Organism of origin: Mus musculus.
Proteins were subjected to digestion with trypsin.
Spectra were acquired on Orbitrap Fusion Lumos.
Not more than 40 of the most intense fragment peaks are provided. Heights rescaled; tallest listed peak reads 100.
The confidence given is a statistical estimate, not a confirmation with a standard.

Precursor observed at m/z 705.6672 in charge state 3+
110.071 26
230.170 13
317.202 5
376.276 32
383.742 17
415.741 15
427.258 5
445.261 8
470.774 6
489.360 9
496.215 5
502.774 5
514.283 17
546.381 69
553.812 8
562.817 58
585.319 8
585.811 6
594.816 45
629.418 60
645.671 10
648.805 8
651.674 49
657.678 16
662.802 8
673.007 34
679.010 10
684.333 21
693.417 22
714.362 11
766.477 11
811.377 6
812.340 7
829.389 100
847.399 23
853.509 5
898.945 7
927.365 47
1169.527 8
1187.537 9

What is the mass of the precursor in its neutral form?
M = (m/z − 1.00728) × 3 = 2113.980 Da.

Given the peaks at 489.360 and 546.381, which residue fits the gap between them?
A gap of 57.021 fits glycine (G), residue mass 57.021.

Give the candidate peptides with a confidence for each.
  (tmt)-SQS(ph)AEDPSSSHM(ox)GIK(tmt)	99%

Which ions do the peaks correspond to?
110.071 is Imm-H, 230.170 is tag ion, 317.202 is b1, 376.276 is y1, 383.742 is y5-CH4SO²⁺, 415.741 is y5²⁺, 445.261 is b2, 470.774 is y7-CH4SO²⁺, 489.360 is y2, 496.215 is int(PSSSH), 502.774 is y7²⁺, 514.283 is b3-H3PO4, 546.381 is y3, 562.817 is y9-CH4SO²⁺, 585.319 is b4-H3PO4, 585.811 is y9-H2O²⁺, 594.816 is y9²⁺, 629.418 is y4-CH4SO, 662.802 is b11-H3PO4²⁺, 673.007 is precursor-H3PO4³⁺, 684.333 is precursor-CH4SO³⁺, 693.417 is y4, 714.362 is b5-H3PO4, 766.477 is y5-CH4SO, 812.340 is b5, 829.389 is b6-H3PO4, 853.509 is y6-CH4SO, 927.365 is b6, 1187.537 is b10-H3PO4